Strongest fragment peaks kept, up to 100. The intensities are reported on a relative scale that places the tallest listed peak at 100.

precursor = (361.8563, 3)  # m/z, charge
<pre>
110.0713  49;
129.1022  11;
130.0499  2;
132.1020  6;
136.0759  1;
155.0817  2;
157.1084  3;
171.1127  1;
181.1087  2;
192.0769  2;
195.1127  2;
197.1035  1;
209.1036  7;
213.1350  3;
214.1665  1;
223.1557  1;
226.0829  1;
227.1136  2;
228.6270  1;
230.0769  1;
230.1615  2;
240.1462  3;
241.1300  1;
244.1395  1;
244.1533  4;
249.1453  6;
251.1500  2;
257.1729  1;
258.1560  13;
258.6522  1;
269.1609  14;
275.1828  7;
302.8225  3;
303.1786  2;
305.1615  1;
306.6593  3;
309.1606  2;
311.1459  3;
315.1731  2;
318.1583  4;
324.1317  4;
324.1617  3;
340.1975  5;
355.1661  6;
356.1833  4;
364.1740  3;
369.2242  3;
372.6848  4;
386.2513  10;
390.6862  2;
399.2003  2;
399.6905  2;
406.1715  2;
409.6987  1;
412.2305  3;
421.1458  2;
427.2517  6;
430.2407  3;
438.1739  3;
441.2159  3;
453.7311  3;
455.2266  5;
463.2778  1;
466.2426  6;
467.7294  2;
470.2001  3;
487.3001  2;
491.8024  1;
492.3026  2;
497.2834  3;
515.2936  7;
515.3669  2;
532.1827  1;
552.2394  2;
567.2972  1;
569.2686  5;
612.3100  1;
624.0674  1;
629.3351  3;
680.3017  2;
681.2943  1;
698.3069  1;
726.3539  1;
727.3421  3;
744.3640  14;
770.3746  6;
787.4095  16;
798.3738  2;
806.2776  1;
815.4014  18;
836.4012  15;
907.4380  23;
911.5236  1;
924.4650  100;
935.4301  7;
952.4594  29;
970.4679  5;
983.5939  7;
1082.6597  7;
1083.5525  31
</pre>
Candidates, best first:
- RTKENDAHL	secure, 99%
Modified residues: none
Molecular formula: C44H74N16O16
Theoretical neutral mass: 1082.5469 Da
Matched intensity: 69%
Bond coverage: 7 of 8
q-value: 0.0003
Protein match: Tropomodulin-3 (TMOD3, Q9NYL9)
Residues: 192-200
Species: Homo sapiens
Measured neutral mass: 1082.547 Da
Order not shown by the fragments: R1-T2
Fragment ions: 110.0713 [imm. H], 132.1020 [y1], 181.1087 [int AH-CO], 209.1036 [int AH], 230.0769 [int ND], 230.1615 [a2], 240.1462 [b2-H2O], 241.1300 [b2-NH3], 249.1453 [b4-H2O++], 251.1500 [y2-H2O], 258.1560 [b2], 269.1609 [y2], 306.6593 [b5-NH3++], 315.1731 [b5++], 324.1317 [int DAH], 340.1975 [y3], 356.1833 [prec-NH3+++], 364.1740 [b6-NH3++], 369.2242 [b3-NH3], 372.6848 [b6++], 386.2513 [b3], 399.2003 [b7-H2O++], 399.6905 [b7-NH3++], 438.1739 [int NDAH], 455.2266 [y4], 467.7294 [b8-H2O++], 487.3001 [a4], 497.2834 [b4-H2O], 515.2936 [b4], 552.2394 [y5-NH3], 569.2686 [y5], 612.3100 [b5-NH3], 629.3351 [b5], 680.3017 [y6-H2O], 698.3069 [y6], 726.3539 [b6-H2O], 727.3421 [b6-NH3], 744.3640 [b6], 787.4095 [a7], 798.3738 [b7-NH3], 815.4014 [b7], 924.4650 [a8], 935.4301 [b8-NH3], 952.4594 [b8], 1083.5525 [prec]

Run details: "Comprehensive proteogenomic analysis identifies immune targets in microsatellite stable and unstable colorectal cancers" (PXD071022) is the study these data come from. Sample: Homo sapiens. The sample: material: primary tumor tissue (colon); clinical group: colorectal adenocarcinoma; extract: HLA class I peptides (W6/32 immunoprecipitation). No enzymatic digestion preceded the measurement of these peptides. Instrument: Orbitrap Ascend.